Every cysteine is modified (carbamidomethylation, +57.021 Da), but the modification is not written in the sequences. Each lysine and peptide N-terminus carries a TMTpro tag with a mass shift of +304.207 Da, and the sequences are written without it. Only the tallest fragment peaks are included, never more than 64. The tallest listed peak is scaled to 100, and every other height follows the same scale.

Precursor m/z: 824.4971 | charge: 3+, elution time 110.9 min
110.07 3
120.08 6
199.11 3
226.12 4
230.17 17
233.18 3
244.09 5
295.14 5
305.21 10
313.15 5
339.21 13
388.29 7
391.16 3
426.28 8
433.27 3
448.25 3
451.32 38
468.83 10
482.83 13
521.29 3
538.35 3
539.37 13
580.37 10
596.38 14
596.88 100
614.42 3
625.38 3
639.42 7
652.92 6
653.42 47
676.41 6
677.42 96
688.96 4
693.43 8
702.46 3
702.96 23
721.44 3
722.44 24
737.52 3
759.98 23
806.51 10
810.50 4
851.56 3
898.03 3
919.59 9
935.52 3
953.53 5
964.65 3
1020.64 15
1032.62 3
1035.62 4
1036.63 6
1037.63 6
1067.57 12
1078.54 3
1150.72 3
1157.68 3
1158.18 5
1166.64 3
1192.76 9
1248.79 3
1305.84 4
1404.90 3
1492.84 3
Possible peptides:
1. KNILDLVNEFPEK	confident, 99%
Elemental formula: C95[13C]21H190N20[15N]6O31
Theoretical neutral mass: 2470.4617 Da
Bond coverage: 11 of 12
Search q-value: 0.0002
Observed mass: 2470.469 Da
Fragment annotation: y1 = 451.32; y2 = 580.37; y3 = 677.42; y3++ = 339.21; y5 = 953.53; y6 = 1067.57; y7 = 1166.64; b1 = 737.52; b2 = 851.56; b2++ = 426.28; b3 = 964.65; b3++ = 482.83; b4++ = 539.37; b5 = 1192.76; b5++ = 596.88; b6 = 1305.84; b6++ = 653.42; b7 = 1404.90; b7++ = 702.96; b8++ = 759.98; b10++ = 898.03; y5-H2O = 935.52; internal NE = 244.09; internal NEF = 391.16; imm. F = 120.08; tag ion = 305.21

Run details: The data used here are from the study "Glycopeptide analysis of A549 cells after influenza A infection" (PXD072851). Sample conditions: organism: Homo sapiens; influenza A virus; strain: A549; material: cells; fraction: F13. Digestion: trypsin. Dissociation method: HCD.